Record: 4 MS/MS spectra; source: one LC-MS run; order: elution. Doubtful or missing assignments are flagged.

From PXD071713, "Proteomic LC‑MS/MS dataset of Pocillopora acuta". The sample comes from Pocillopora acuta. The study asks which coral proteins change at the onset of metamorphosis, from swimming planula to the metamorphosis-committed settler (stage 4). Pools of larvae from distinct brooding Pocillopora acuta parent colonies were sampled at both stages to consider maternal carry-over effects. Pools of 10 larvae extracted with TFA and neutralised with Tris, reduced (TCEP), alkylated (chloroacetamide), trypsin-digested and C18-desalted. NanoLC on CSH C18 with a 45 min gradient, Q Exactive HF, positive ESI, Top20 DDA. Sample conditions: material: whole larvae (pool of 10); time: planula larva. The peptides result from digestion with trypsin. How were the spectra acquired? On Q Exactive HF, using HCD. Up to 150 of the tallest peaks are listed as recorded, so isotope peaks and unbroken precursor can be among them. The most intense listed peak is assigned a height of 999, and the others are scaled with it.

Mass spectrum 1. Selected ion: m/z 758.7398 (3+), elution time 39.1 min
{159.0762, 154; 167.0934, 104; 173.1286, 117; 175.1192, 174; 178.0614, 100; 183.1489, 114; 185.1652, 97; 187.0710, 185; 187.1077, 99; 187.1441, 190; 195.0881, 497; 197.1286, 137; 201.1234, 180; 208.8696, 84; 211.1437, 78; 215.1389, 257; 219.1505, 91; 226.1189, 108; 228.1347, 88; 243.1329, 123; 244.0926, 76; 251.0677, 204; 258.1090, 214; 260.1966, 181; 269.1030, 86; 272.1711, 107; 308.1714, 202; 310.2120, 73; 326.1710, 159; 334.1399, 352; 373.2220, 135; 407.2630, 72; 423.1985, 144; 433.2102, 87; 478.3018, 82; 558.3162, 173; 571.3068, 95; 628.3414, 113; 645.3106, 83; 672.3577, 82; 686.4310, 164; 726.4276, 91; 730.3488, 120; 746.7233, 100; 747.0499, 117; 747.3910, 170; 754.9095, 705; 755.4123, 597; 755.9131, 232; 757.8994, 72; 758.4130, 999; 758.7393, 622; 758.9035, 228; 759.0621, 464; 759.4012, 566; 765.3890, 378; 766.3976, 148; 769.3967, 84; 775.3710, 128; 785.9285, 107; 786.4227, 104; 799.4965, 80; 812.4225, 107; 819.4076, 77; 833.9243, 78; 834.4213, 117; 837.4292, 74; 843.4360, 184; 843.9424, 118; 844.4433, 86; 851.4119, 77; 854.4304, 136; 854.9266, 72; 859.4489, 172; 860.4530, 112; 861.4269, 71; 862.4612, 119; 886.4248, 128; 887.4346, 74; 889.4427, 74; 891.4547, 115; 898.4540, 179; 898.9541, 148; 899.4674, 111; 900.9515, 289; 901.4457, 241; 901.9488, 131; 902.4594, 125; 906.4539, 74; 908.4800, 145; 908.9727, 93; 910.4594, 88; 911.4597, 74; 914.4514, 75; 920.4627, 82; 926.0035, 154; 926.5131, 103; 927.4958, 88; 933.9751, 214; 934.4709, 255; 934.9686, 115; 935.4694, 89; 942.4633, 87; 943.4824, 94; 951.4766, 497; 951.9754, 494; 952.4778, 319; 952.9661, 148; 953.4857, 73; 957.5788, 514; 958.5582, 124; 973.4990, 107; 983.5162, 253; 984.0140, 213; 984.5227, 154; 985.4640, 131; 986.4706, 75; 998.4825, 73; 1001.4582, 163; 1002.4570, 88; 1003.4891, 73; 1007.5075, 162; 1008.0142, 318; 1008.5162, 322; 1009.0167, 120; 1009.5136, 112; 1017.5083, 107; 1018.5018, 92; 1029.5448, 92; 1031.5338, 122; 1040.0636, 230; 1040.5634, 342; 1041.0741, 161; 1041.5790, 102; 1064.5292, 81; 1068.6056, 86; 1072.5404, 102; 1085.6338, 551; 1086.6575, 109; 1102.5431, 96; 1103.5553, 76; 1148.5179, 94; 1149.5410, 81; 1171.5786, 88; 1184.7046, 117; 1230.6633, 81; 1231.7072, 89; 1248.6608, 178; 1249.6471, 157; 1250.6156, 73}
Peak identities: 260.1966 y(2), 407.2630 y(3), 478.3018 y(4), 754.9095 y(13)(2+), 812.4225 y(14)(2+), 926.0035 y(16)(2+), 983.5162 y(17)(2+), 1040.0636 y(18)(2+), 195.0881 b(2), 308.1714 b(3), 423.1985 b(4), 765.3890 b(7), 833.9243 b(15)(2+), 898.4540 b(16)(2+), 933.9751 b(17)(2+), 1007.5075 b(18)(2+), 889.4427 b(16)-18(2+), 167.0934 a(2), 755.4123 y(13)(2+) iso1, 755.9131 y(13)(2+) iso2, 766.3976 b(7) iso1, 834.4213 b(15)(2+) iso1, 898.9541 b(16)(2+) iso1, 926.5131 y(16)(2+) iso1, 934.4709 b(17)(2+) iso1, 934.9686 b(17)(2+) iso2, 935.4694 b(17)(2+) iso3, 984.0140 y(17)(2+) iso1, 984.5227 y(17)(2+) iso2, 1008.0142 b(18)(2+) iso1, 1008.5162 b(18)(2+) iso2, 1009.0167 b(18)(2+) iso3, 1040.5634 y(18)(2+) iso1, 1041.0741 y(18)(2+) iso2, 1041.5790 y(18)(2+) iso3
Match: GHLDKVDPSRITAFEEAFLK with an M+1 precursor
Estimated confidence: 0.99

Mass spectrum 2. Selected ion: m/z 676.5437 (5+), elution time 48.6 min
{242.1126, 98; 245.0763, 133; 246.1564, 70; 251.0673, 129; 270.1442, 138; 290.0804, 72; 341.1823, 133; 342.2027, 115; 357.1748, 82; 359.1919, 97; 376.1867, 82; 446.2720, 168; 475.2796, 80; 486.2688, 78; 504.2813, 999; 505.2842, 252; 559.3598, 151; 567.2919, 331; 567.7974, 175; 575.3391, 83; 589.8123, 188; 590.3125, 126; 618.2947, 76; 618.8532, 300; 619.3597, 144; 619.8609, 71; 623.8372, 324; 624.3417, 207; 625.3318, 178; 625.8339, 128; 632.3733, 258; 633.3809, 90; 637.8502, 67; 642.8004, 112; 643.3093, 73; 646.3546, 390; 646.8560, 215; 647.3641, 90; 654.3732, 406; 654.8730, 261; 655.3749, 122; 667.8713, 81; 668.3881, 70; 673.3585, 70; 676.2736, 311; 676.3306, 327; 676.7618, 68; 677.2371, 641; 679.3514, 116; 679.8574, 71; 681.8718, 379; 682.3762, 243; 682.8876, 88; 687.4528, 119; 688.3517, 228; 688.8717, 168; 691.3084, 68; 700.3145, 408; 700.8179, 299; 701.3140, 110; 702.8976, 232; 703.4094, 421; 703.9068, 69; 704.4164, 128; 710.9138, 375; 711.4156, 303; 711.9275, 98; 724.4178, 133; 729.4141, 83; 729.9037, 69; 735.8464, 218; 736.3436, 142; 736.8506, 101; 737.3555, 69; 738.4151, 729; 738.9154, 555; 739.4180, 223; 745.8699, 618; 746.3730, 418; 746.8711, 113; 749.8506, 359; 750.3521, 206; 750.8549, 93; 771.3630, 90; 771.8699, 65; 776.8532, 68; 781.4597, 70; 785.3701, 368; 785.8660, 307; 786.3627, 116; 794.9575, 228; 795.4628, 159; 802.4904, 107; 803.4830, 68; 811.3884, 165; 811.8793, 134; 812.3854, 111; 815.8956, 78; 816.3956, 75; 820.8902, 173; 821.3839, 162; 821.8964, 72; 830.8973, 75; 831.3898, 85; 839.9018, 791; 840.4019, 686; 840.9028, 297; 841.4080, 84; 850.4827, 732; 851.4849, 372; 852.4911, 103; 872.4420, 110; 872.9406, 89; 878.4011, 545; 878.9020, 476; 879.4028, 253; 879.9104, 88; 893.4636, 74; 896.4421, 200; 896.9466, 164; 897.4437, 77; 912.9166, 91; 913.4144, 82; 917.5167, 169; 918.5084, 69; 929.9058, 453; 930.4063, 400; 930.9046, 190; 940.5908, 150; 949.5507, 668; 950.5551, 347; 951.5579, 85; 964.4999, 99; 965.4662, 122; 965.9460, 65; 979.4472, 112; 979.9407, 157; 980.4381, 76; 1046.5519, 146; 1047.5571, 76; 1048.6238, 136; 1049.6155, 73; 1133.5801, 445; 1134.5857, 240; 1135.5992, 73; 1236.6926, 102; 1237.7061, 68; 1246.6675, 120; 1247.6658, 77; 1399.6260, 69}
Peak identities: 504.2813 y(4), 632.3733 y(5), 703.4094 y(6), 850.4827 y(7), 949.5507 y(8), 475.2796 y(8)(2+), 1048.6238 y(9), 575.3391 y(10)(2+), 1236.6926 y(11), 618.8532 y(11)(2+), 654.3732 y(12)(2+), 710.9138 y(13)(2+), 618.2947 b(5), 893.4636 b(7), 642.8004 b(10)(2+), 1399.6260 b(11), 700.3145 b(11)(2+), 749.8506 b(12)(2+), 785.3701 b(13)(2+), 820.8902 b(14)(2+), 878.4011 b(15)(2+), 929.9058 b(16)(2+), 979.4472 b(17)(2+), 486.2688 y(4)-18, 691.3084 b(11)-18(2+), 776.8532 b(13)-17(2+), 811.8793 b(14)-18(2+), 290.0804 int ADC, 357.1748 int DVAA, 359.1919 int ASTV, 505.2842 y(4) iso1, 619.3597 y(11)(2+) iso1, 619.8609 y(11)(2+) iso2, 633.3809 y(5) iso1, 654.8730 y(12)(2+) iso1, 655.3749 y(12)(2+) iso2, 700.8179 b(11)(2+) iso1, 701.3140 b(11)(2+) iso2, 704.4164 y(6) iso1, 711.4156 y(13)(2+) iso1, 750.3521 b(12)(2+) iso1, 750.8549 b(12)(2+) iso2, 785.8660 b(13)(2+) iso1, 786.3627 b(13)(2+) iso2, 812.3854 b(14)-18(2+) iso1, 851.4849 y(7) iso1, 852.4911 y(7) iso2, 878.9020 b(15)(2+) iso1, 879.4028 b(15)(2+) iso2, 879.9104 b(15)(2+) iso3, 930.4063 b(16)(2+) iso1, 930.9046 b(16)(2+) iso2, 950.5551 y(8) iso1, 951.5579 y(8) iso2, 979.9407 b(17)(2+) iso1, 980.4381 b(17)(2+) iso2, 1237.7061 y(11) iso1
Match: AENFRKFEFDDVAADCVLASTVVFAKPPYK with an M+1 precursor
Estimated confidence: 0.90

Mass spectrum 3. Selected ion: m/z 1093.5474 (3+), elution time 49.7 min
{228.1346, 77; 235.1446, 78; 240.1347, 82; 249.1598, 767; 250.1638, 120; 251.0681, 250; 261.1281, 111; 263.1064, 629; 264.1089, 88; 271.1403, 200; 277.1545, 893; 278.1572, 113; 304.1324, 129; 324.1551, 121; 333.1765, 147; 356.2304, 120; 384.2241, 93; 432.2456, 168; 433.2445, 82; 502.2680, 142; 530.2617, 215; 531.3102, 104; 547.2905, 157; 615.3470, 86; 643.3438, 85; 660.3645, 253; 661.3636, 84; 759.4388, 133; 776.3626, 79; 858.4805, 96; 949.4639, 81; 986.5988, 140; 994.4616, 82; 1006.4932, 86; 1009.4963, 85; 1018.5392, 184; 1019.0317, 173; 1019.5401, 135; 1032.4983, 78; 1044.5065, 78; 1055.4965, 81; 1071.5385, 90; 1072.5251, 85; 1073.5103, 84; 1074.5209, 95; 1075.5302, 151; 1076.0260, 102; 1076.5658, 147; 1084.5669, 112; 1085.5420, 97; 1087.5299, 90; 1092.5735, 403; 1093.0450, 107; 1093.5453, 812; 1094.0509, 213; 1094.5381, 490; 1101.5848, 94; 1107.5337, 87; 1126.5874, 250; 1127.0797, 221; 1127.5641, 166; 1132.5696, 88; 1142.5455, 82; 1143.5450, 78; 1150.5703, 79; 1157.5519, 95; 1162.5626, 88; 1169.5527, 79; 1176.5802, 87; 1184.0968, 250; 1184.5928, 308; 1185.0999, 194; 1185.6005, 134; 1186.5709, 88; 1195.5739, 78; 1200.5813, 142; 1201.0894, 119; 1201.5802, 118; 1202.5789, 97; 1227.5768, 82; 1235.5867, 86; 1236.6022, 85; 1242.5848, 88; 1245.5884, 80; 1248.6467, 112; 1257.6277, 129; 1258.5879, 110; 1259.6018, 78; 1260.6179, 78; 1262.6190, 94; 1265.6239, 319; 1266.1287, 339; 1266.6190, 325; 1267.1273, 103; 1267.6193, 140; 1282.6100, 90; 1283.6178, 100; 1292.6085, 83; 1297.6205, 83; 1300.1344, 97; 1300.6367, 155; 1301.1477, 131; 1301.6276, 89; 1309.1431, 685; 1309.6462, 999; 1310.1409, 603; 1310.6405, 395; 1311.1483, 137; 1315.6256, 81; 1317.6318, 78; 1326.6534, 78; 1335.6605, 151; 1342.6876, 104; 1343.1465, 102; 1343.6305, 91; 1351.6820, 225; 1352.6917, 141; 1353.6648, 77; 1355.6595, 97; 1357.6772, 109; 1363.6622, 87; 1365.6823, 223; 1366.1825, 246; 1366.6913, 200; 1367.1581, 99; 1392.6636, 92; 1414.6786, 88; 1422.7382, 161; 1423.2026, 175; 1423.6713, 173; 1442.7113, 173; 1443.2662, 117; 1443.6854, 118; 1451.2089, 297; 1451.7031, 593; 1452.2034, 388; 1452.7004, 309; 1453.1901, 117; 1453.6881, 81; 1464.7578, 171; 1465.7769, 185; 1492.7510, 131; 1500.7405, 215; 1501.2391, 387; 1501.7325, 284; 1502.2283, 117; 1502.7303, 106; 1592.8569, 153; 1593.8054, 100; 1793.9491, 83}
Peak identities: 333.1765 y(3), 432.2456 y(4), 531.3102 y(5), 759.4388 y(7), 858.4805 y(8), 986.5988 y(9), 1351.6820 y(12), 1464.7578 y(13), 1592.8569 y(14), 1018.5392 y(18)(2+), 1126.5874 y(20)(2+), 1184.0968 y(21)(2+), 1265.6239 y(22)(2+), 1365.6823 y(24)(2+), 1451.2089 y(26)(2+), 1500.7405 y(27)(2+), 277.1545 b(2), 547.2905 b(5), 660.3645 b(6), 1309.1431 b(23)(2+), 1423.2026 b(25)(2+), 1084.5669 y(10)-17, 1442.7113 y(26)-17(2+), 530.2617 b(5)-17, 643.3438 b(6)-17, 1300.1344 b(23)-18(2+), 1414.6786 b(25)-17(2+), 249.1598 a(2), 228.1346 int NL, 271.1403 int VGN, 384.2241 int VGNL, 250.1638 a(2) iso1, 278.1572 b(2) iso1, 433.2445 y(4) iso1, 661.3636 b(6) iso1, 1127.0797 y(20)(2+) iso1, 1184.5928 y(21)(2+) iso1, 1185.0999 y(21)(2+) iso2, 1185.6005 y(21)(2+) iso3, 1266.1287 y(22)(2+) iso1, 1300.6367 b(23)-18(2+) iso1, 1301.1477 b(23)-18(2+) iso2, 1309.6462 b(23)(2+) iso1, 1310.1409 b(23)(2+) iso2, 1310.6405 b(23)(2+) iso3, 1352.6917 y(12) iso1, 1366.1825 y(24)(2+) iso1, 1366.6913 y(24)(2+) iso2, 1451.7031 y(26)(2+) iso1, 1452.2034 y(26)(2+) iso2, 1452.7004 y(26)(2+) iso3, 1501.2391 y(27)(2+) iso1, 1501.7325 y(27)(2+) iso2, 1502.2283 y(27)(2+) iso3
Match: IYVGNLSYDTDNESLKICFDKVVEVVDAK with an M+2 precursor
Estimated confidence: 0.90

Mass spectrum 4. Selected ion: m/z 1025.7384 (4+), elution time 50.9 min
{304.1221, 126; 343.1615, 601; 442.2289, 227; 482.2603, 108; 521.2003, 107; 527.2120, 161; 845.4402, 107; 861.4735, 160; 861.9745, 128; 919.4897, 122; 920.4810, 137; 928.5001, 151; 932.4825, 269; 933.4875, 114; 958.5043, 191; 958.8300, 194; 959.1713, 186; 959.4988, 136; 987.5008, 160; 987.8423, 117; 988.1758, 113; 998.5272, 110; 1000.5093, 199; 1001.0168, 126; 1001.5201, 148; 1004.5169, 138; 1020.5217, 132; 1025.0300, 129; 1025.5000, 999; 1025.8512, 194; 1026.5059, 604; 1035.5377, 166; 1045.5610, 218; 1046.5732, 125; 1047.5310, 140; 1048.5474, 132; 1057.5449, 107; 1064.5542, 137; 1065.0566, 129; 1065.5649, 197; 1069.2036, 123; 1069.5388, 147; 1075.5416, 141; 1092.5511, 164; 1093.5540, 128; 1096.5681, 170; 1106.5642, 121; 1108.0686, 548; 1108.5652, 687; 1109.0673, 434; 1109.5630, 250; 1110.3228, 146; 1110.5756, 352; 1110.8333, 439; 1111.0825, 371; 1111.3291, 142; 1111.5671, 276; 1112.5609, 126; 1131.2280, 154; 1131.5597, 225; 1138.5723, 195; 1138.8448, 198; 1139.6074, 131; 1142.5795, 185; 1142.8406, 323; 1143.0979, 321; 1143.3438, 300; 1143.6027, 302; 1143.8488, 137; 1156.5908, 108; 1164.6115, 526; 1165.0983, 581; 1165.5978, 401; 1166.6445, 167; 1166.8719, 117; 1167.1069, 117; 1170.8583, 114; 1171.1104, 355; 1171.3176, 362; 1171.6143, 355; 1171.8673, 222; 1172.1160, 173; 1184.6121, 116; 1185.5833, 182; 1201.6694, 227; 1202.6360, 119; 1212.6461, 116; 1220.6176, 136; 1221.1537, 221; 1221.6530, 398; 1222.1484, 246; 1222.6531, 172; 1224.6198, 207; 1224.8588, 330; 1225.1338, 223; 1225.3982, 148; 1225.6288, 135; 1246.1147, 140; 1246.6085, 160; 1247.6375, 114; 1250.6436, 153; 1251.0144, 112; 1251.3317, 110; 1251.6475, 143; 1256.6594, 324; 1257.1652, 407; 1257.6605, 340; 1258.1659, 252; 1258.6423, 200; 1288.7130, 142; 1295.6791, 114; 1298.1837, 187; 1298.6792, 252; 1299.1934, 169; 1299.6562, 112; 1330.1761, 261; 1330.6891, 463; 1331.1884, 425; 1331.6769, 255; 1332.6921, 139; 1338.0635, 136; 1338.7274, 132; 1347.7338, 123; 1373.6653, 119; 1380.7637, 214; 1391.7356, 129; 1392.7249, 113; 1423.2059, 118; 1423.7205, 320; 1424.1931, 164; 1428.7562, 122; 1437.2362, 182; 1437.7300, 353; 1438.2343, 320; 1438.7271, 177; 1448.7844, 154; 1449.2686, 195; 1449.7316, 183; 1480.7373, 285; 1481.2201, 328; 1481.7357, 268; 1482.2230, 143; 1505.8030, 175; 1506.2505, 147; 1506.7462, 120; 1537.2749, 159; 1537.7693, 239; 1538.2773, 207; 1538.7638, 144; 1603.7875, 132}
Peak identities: 482.2603 y(4), 928.5001 y(8), 1065.5649 y(9), 861.4735 y(15)(2+), 1000.5093 y(17)(2+), 1064.5542 y(18)(2+), 1108.0686 y(19)(2+), 1164.6115 y(20)(2+), 1221.1537 y(21)(2+), 1256.6594 y(22)(2+), 1330.1761 y(23)(2+), 1423.2059 y(25)(2+), 1480.7373 y(26)(2+), 987.5008 y(26)(3+), 1537.2749 y(27)(2+), 1092.5511 y(29)(3+), 1048.5474 y(9)-17, 1212.6461 y(21)-17(2+), 1247.6375 y(22)-18(2+), 1298.1837 y(23)-64(2+), 527.2120 b(6)-18, 343.1615 int VGAD, 861.9745 y(15)(2+) iso1, 987.8423 y(26)(3+) iso1, 988.1758 y(26)(3+) iso2, 1001.0168 y(17)(2+) iso1, 1001.5201 y(17)(2+) iso2, 1065.0566 y(18)(2+) iso1, 1108.5652 y(19)(2+) iso1, 1109.0673 y(19)(2+) iso2, 1109.5630 y(19)(2+) iso3, 1221.6530 y(21)(2+) iso1, 1222.1484 y(21)(2+) iso2, 1222.6531 y(21)(2+) iso3, 1257.1652 y(22)(2+) iso1, 1257.6605 y(22)(2+) iso2, 1258.1659 y(22)(2+) iso3, 1298.6792 y(23)-64(2+) iso1, 1330.6891 y(23)(2+) iso1, 1331.1884 y(23)(2+) iso2, 1537.7693 y(27)(2+) iso1, 1538.2773 y(27)(2+) iso2
Match: SVGADN[+0.9840]YDAMLDSVM[+15.9949]ALISQYDVGRDKTHFSIVTYAK with an M+2 precursor
Estimated confidence: 0.70
Also possible: SVGADNYDAMLDSVM[+15.9949]ALISQYDVGRDKTHFSIVTYAK with an M+3 precursor, probability 0.15
The extra dalton could be deamidation or an isotope peak.